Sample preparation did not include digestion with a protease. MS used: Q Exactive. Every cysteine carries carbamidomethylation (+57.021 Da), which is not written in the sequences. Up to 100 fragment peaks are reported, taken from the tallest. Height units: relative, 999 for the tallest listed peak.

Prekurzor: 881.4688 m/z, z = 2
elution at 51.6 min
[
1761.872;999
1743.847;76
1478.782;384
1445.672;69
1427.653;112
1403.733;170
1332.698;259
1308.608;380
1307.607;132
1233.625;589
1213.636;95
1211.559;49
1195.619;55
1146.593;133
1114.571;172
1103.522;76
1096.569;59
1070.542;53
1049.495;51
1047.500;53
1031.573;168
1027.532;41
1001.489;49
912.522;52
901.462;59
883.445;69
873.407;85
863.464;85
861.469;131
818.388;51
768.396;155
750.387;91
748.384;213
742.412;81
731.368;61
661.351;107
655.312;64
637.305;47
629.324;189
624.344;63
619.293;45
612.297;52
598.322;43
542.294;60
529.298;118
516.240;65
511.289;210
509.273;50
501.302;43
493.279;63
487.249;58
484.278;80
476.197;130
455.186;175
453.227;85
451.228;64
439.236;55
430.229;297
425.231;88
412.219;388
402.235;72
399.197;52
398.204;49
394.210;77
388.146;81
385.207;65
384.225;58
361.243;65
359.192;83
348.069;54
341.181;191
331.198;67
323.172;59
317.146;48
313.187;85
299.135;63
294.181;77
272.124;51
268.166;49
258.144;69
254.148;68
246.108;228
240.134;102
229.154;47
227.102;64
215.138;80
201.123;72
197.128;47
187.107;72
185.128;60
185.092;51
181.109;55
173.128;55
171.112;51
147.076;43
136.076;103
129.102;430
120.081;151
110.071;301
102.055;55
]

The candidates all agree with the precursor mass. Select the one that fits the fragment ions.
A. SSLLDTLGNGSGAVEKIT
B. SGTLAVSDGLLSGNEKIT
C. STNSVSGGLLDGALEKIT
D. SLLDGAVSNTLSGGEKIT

SGTLAVSDGLLSGNEKIT, listed as B. b and y ions that find a matching peak: 3 for A, 14 for B, 1 for C and 2 for D.

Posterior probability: 99%
Peak labels: y1-H2O at 102.055; y2-H2O at 215.138; int(AVS-H2O) at 240.134; b3 at 246.108; int(AVS) at 258.144; a4 at 331.198; b4-H2O at 341.181; b4 at 359.192; y3 at 361.243; int(SGNE) at 388.146; a5 at 402.235; b5-H2O at 412.219; b5 at 430.229; a6 at 501.302; b6-H2O at 511.289; b6 at 529.298; b7-H2O at 598.322; y6 at 661.351; y7 at 748.384; y8 at 861.469; b10-H2O at 883.445; b10 at 901.462; y10 at 1031.573; y11 at 1146.593; y12 at 1233.625; y13 at 1332.698; y14 at 1403.733